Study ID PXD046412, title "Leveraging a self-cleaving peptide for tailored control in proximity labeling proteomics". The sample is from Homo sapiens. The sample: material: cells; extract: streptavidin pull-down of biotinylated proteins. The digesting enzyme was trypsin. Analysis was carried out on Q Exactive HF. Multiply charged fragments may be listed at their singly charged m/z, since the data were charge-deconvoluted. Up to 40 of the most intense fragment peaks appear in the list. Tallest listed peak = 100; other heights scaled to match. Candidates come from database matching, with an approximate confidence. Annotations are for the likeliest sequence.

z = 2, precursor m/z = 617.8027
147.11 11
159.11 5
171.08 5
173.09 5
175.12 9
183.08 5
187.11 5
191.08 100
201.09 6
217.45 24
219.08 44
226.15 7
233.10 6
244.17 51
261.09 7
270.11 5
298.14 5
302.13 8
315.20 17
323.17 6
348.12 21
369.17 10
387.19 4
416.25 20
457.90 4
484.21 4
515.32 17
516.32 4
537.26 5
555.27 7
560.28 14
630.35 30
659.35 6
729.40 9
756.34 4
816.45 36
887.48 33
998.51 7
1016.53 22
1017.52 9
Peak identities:
147.11  y1
159.11  SV-28 internal
173.09  TA internal
183.08  EA-18 internal
187.11  SV internal
191.08  a2
201.09  EA internal
219.08  b2
226.15  y2-18
233.10  ME-28 internal
244.17  y2
261.09  ME internal
302.13  SVD internal
315.20  y3
348.12  b3
387.19  EASV internal
416.25  y4
630.35  y6
816.45  y8
887.48  y9
998.51  y10-18
1016.53  y10
Possible sequences:
- SMEASVDVTAPK (99%)
Mods: none
Chemical formula: C51H87N13O20S
Mass error: -0.2 ppm
Intensity explained: 75%
Cleavages seen: 8 of 11
Protein match: Protein AHNAK2 (AHNAK2, Q8IVF2)
Protein positions: 3986-3997
Neutral mass: 1233.591 Da
Order taken from the database: S1-M2, S5-V6, D7-V8